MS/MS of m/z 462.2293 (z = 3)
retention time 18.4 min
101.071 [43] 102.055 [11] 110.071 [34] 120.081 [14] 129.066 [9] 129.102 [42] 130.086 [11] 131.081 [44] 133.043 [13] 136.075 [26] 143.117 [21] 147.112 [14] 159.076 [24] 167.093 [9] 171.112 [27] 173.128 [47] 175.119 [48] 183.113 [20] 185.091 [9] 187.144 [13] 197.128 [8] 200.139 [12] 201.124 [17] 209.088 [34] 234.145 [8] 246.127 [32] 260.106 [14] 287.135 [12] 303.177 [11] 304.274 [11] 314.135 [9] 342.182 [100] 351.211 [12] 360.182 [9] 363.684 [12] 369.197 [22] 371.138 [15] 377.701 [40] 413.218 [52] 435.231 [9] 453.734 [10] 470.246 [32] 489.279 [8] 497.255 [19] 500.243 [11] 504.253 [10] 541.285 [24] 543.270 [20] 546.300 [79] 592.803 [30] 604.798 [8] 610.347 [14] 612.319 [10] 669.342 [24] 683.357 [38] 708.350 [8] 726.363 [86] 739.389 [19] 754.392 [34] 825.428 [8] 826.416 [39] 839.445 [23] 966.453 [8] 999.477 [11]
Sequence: SAQVC[+57.0215]IGGAATGHR
Probability correct: 0.99
Calculated mass: 1383.6677 Da
Precursor error: -1.2 ppm
Matched intensity: 33%
Bond coverage: 11 of 13
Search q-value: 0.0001
Protein match: GYF domain-containing protein (TGGT1_298610, S7ULJ6)
Position in protein: 1669-1682
Organism: Toxoplasma gondii
Observed mass: 1383.666 Da
Peak annotations:
101.071 [43](Q immonium) 102.055 [11](?) 110.071 [34](H immonium) 120.081 [14](?) 129.066 [9](?) 129.102 [42](?) 130.086 [11](?) 131.081 [44](a_2) 133.043 [13](C(cam) immonium) 136.075 [26](?) 143.117 [21](?) 147.112 [14](?) 159.076 [24](b_2) 167.093 [9](?) 171.112 [27](?) 173.128 [47](?) 175.119 [48](y_1) 183.113 [20](?) 185.091 [9](?) 187.144 [13](?) 197.128 [8](?) 200.139 [12](?) 201.124 [17](?) 209.088 [34](?) 234.145 [8](?) 246.127 [32](?) 260.106 [14](?) 287.135 [12](b_3) 303.177 [11](?) 304.274 [11](?) 314.135 [9](?) 342.182 [100](?) 351.211 [12](?) 360.182 [9](?) 363.684 [12](y_8²⁺) 369.197 [22](y_3) 371.138 [15](?) 377.701 [40](?) 413.218 [52](?) 435.231 [9](?) 453.734 [10](?) 470.246 [32](y_4) 489.279 [8](?) 497.255 [19](?) 500.243 [11](y_10²⁺) 504.253 [10](?) 541.285 [24](y_5) 543.270 [20](?) 546.300 [79](?) 592.803 [30](?) 604.798 [8](y_12-H2O²⁺) 610.347 [14](?) 612.319 [10](y_6) 669.342 [24](y_7) 683.357 [38](?) 708.350 [8](y_8-H2O) 726.363 [86](y_8) 739.389 [19](?) 754.392 [34](?) 825.428 [8](?) 826.416 [39](?) 839.445 [23](y_9) 966.453 [8](?) 999.477 [11](y_10)

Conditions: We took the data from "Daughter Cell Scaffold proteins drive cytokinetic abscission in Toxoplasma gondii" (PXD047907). Species of origin: Toxoplasma gondii GT1. Tachyzoite lysates immunoprecipitated with anti-HA (Protein A beads); inputs urea/trypsin digested, IPs digested with iST kit (Trypsin/LysC); nanoLC C18 90 min gradient on Q Exactive HF, DDA top20 HCD. Conditions of this sample: material: tachyzoites. Digestion was done with trypsin.